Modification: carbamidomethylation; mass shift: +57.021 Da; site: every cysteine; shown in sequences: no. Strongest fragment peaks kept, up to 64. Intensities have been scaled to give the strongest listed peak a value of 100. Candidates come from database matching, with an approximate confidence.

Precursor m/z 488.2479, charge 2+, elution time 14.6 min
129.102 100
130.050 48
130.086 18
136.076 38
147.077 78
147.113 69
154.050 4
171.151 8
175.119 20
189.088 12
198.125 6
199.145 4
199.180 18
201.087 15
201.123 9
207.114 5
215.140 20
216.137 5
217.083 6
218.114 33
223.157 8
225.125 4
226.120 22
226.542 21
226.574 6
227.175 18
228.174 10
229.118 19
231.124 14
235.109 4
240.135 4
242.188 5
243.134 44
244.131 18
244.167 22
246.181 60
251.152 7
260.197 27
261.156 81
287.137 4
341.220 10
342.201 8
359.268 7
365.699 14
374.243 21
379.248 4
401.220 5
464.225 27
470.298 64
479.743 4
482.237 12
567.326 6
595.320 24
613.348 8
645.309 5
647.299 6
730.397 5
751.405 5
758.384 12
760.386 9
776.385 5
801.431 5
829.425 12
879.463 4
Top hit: SEKHIYAQ
P(correct): 98%
Also possible: -
Modified residues: none; Molecular formula: C43H66N12O14; Theoretical neutral mass: 974.4821 Da; Matched intensity: 28%; Cleavages seen: 5 of 7; Protein match: Large ribosomal subunit protein uL18 (rplR, H9UD81); Position in protein: 36-43; Observed mass: 974.481 Da; Specificity: one end was not made by the enzyme; Residues whose order the peaks leave open: S1-E2, K3-H4
Peaks accounted for:
129.102 100 none
130.050 48 y1-NH3
130.086 18 none
136.076 38 imm Y
147.077 78 y1
147.113 69 none
154.050 4 none
171.151 8 none
175.119 20 none
189.088 12 a2
198.125 6 none
199.145 4 none
199.180 18 none
201.087 15 y2-NH3
201.123 9 none
207.114 5 none
215.140 20 none
216.137 5 none
217.083 6 b2
218.114 33 y2
223.157 8 none
225.125 4 none
226.120 22 none
226.542 21 none
226.574 6 none
227.175 18 none
228.174 10 none
229.118 19 none
231.124 14 none
235.109 4 none
240.135 4 none
242.188 5 none
243.134 44 none
244.131 18 none
244.167 22 none
246.181 60 none
251.152 7 none
260.197 27 none
261.156 81 none
287.137 4 none
341.220 10 none
342.201 8 none
359.268 7 none
365.699 14 none
374.243 21 none
379.248 4 int KHI
401.220 5 none
464.225 27 b4-H2O
470.298 64 none
479.743 4 none
482.237 12 b4
567.326 6 a5
595.320 24 b5
613.348 8 none
645.309 5 none
647.299 6 none
730.397 5 none
751.405 5 none
758.384 12 b6
760.386 9 none
776.385 5 none
801.431 5 a7
829.425 12 b7
879.463 4 none

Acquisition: The sample originates from Fervidobacterium pennivorans DSM 9078. Sample details: strain: DSM 9078; genome: CP003260. Cleaved with trypsin. The mass spectrometer was Orbitrap Exploris 480.